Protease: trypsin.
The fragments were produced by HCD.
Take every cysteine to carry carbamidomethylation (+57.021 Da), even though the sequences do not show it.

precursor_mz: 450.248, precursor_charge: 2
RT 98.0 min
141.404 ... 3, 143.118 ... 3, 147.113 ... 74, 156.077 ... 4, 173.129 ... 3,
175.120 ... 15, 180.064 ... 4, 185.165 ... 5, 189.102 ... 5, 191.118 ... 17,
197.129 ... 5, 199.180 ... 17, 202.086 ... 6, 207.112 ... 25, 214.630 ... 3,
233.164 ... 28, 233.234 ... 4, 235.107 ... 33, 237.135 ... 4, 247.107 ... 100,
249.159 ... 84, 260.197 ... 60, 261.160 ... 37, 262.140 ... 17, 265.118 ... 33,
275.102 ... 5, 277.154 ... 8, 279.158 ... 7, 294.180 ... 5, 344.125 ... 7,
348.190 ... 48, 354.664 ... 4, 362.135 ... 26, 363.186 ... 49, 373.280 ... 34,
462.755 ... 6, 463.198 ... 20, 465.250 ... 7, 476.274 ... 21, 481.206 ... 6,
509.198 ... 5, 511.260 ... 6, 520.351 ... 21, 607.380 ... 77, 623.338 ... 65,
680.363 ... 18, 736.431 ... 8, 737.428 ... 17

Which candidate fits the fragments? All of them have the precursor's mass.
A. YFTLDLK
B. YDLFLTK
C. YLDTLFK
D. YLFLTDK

Answer D: YLFLTDK.

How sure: 0.98
Peak assignments:
- 249.159: a2
- 147.113: y1
- 623.338: y5
- 363.186: y3
- 476.274: y4
- 262.140: y2
- 736.431: y6
- 277.154: b2